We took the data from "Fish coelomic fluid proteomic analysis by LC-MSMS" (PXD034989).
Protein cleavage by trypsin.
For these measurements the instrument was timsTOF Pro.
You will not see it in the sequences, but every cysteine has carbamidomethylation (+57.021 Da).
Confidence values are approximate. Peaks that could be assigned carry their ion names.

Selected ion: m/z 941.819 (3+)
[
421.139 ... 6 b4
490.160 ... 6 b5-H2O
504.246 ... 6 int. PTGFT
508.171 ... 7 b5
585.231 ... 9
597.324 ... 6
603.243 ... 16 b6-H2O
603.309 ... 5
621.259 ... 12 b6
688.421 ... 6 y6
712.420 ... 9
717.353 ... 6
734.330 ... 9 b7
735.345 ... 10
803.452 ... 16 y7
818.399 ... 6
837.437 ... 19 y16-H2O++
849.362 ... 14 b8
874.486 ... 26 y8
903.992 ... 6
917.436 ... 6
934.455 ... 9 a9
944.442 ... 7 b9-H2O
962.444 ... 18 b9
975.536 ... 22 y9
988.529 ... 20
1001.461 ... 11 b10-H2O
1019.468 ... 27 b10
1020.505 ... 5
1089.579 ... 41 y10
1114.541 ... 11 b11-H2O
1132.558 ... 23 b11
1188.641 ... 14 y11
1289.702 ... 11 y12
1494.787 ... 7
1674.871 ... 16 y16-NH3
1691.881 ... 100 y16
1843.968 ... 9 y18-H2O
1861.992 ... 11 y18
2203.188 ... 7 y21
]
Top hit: DASM(ox)SILDIGLPTGFTVNTADLDLLSK [0.99]
Modified residues: oxidation on M4 | Formula: C123H203N29O44S | Theoretical neutral mass: 2822.4259 Da | Bonds covered: 15 of 26 | Neutral mass: 2822.435 Da | Residues the ladder does not order: D1-M4, P12-F15, L22-K27